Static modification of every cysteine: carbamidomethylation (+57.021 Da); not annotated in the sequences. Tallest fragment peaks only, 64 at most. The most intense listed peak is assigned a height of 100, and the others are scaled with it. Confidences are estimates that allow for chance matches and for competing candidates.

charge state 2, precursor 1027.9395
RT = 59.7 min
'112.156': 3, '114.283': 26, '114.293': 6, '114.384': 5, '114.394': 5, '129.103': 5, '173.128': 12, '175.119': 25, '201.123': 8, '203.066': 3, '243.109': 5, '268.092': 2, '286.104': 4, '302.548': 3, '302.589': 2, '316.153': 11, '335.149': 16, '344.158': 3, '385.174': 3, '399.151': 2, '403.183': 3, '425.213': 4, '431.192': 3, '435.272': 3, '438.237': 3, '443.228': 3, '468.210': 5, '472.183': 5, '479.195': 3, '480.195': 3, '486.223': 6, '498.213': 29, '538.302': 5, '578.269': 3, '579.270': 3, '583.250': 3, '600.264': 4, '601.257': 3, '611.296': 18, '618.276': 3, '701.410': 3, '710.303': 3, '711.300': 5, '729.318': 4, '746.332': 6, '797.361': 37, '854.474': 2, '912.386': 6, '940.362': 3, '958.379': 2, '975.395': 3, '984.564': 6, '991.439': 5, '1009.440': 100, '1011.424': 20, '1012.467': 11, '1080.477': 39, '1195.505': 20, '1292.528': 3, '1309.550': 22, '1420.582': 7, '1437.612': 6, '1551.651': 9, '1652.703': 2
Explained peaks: 175.12 (y_1) | 335.15 (y_2) | 498.21 (y_3) | 611.30 (y_4) | 797.36 (y_6) | 912.39 (y_7) | 1009.44 (y_8) | 1080.48 (y_9) | 1195.51 (y_10) | 1309.55 (y_11) | 1437.61 (y_12) | 1551.65 (y_13) | 1652.70 (y_14) | 201.12 (b_2) | 316.15 (b_3) | 403.18 (b_4) | 618.28 (b_6) | 746.33 (b_7) | 975.40 (b_9) | 991.44 (y_8-H2O) | 1292.53 (y_11-NH3) | 1420.58 (y_12-NH3) | 710.30 (y_12-H2O++) | 385.17 (b_4-H2O) | 486.22 (b_5-H2O) | 600.26 (b_6-H2O) | 958.38 (b_9-NH3) | 173.13 (a_2) | 203.07 (DS internal) | 243.11 (NQ internal) | 344.16 (TNQ internal) | 399.15 (DAPD internal) | 431.19 (STNQ internal)
Proposed sequence: SLDSTNQNDAPDGEIYCR - 0.99
PTMs: only the fixed ones | Monoisotopic mass: 2053.8647 Da | Precursor mass error: -0.1 ppm | Share of listed intensity explained: 73% | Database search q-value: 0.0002 | Source protein: LIM zinc-binding domain-containing protein (GEV33_013771, A0A8J6L7Q2) | Observed mass: 2053.864 Da | Residues whose order the peaks leave open: S1-L2, G13-E14

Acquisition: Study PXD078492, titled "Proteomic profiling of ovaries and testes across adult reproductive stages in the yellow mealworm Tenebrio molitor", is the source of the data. In terms of species, the sample is from Tenebrio molitor. The study profiles the proteomes of adult yellow mealworm gonads to follow reproductive ageing. Ovaries and testes were taken from one eclosion cohort at 1, 20 and 50 days after eclosion: newly emerged adults, peak oviposition and post-peak. Recorded for this sample: material: ovary; time: 1 days post-eclosion. Digestion was done with trypsin. Spectra were recorded on Q Exactive HF using HCD fragmentation.